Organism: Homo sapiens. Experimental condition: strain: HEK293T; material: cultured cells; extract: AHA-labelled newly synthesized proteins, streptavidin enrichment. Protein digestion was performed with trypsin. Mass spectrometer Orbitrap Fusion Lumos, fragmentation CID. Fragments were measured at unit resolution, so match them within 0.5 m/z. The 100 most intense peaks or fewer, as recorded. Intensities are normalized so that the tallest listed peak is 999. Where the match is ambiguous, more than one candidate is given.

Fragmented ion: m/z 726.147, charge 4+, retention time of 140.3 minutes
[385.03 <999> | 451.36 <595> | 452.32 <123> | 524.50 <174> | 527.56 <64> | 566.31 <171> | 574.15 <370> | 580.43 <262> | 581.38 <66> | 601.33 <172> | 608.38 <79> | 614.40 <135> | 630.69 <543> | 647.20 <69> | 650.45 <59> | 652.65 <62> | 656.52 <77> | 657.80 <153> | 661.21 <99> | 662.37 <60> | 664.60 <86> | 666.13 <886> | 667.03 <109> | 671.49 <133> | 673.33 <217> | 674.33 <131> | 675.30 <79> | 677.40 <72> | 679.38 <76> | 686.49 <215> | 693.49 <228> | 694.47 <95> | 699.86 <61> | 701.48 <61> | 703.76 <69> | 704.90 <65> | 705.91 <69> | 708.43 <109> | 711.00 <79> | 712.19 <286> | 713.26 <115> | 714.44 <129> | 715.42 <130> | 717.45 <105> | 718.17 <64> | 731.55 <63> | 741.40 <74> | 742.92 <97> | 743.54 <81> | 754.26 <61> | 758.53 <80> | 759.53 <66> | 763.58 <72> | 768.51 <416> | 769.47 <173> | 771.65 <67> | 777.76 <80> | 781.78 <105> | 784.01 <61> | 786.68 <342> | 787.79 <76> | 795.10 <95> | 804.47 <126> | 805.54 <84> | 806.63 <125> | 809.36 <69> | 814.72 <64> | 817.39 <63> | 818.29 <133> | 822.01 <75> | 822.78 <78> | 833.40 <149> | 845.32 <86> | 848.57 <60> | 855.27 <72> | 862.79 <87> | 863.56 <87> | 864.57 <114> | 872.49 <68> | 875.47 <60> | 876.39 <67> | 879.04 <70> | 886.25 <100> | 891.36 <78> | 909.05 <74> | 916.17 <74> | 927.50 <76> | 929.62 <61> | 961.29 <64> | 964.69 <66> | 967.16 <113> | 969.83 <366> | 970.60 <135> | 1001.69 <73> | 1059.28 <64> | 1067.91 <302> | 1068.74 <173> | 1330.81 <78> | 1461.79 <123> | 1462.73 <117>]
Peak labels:
  451.36 y1
  614.40 y2
  671.49 y3
  768.51 y4
  385.03 y4(2+)
  964.69 y6
  786.68 y11(2+)
  822.01 y12(2+)
  574.15 b7(2+)
  630.69 b8(2+)
  1330.81 b9
  666.13 b9(2+)
  1461.79 b10
  731.55 b10(2+)
  969.83 b14(2+)
  1067.91 b16(2+)
  701.48 b3-H2O
  452.32 y1+i
  769.47 y4+i
  1462.73 b10+i
Suggested sequence: (tmtpro)-WLDTQVVLAMPYDTPVPGYK(tmtpro), 90%
Modifications: a TMTpro tag on the N-terminus and a TMTpro tag on K20 | Matched intensity: 43% | Protein's organism: Homo sapiens | Measured neutral mass: 2900.559 Da | Order taken from the database: W1-V7, P11-T14, P15-V16